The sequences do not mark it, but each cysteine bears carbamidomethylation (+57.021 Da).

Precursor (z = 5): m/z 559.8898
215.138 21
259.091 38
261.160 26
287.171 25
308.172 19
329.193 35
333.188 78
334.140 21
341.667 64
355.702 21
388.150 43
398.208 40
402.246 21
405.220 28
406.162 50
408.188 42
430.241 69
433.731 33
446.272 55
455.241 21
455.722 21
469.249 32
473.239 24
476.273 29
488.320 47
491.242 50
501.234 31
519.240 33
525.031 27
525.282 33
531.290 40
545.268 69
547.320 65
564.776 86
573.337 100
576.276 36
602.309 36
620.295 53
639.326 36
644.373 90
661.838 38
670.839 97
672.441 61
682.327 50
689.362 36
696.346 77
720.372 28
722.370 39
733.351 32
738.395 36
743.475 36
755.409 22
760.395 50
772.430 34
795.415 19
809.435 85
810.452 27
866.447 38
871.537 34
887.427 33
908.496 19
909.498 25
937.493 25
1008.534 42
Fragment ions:
y(3) +PGR 329.19
y(4) +T 430.24
y(5) +D 545.27
y(6) +H 682.33
y(6)++ 341.67
y(7) +L 795.42
y(7)++ 398.21
y(8)++ +D 455.72
y(9)++ +A 491.24
y(10)++ +F 564.78
b(2) +EE 259.09
b(3) +F 406.16
b(4) +L 519.24
y(11)-NH3++ 620.30
b(3)-H2O 388.15
b(4)-H2O 501.23
internal FAD 334.14
internal PIYHQ 639.33
internal PIYHQV 738.40
Best candidate: EEFLIPIYHQVAVQFADLHDTPGR (highly likely)
Elemental formula: C129H191N33O37
Calculated monoisotopic mass: 2794.4079 Da
Precursor error: +1.7 ppm
Explained intensity: 32%
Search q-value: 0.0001
Protein match: Acetyl-CoA carboxylase 1 (ACACA, Q13085)
Taxon: Homo sapiens
Measured neutral mass: 2794.413 Da

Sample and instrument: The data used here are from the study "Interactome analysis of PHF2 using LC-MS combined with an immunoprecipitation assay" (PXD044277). The sample under study is from Homo sapiens. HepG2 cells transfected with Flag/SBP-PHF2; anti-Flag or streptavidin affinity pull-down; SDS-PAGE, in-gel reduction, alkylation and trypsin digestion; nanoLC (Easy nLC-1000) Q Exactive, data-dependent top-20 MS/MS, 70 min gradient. Sample details: strain: HepG2; material: cells; genotype: overexpression of Flag/SBP-tagged PHF2; extract: streptavidin affinity pull-down; treatment: bait: Flag/SBP-PHF2. The digestion used trypsin. Fragment spectra were generated by HCD and measured on Q Exactive.